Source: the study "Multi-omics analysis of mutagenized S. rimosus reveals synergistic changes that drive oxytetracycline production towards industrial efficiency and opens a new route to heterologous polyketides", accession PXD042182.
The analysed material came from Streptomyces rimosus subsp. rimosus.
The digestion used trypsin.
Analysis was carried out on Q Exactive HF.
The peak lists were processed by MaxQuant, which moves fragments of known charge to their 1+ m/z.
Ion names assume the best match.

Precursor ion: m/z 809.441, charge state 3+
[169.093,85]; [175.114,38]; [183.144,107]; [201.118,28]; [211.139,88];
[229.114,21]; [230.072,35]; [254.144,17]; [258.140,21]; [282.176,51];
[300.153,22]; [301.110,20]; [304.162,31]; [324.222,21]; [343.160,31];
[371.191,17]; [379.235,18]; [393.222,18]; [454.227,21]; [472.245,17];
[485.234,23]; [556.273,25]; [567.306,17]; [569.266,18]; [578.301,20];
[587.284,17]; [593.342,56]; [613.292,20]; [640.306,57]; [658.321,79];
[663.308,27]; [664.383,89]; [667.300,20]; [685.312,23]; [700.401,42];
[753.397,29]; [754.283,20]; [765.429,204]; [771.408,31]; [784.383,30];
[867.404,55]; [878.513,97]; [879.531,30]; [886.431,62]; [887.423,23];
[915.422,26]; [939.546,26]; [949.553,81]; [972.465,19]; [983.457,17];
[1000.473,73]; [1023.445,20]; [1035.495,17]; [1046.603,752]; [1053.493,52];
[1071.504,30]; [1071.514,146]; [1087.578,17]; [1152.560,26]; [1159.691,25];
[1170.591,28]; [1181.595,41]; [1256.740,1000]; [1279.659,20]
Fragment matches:
* 1256.740 = y12
* 1046.603 = y10
* 765.429 = y7
* 1071.514 = b10
* 878.513 = y8
* 664.383 = y6
* 949.553 = y9
* 658.321 = b6
* 1000.473 = b9
* 886.431 = b8
* 640.306 = b6-H2O
* 593.342 = y5
* 1053.493 = b10-H2O
* 771.408 = b7
* 343.160 = int. IDN
* 753.397 = b7-H2O
* 1170.591 = b11
* 1152.560 = b11-H2O
* 1159.691 = y11
* 393.222 = y3
* 379.235 = int. PLPA
* 371.191 = int. VEAA
* 587.284 = b5
* 983.457 = b9-NH3
Candidate sequences:
1) WTVEAAIDNAVPLPAITASLFAR: very strong, 98%
PTMs: none
Elemental formula: C112H176N28O32
Calculated mass: 2425.3005 Da
Intensity explained: 71%
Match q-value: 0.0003
Source protein: 6-phosphogluconate dehydrogenase, decarboxylating (gnd, A0ABY3Z2N1)
Location: 240-262
Residues the ladder does not order: W1-A5, S19-L20, F21-R23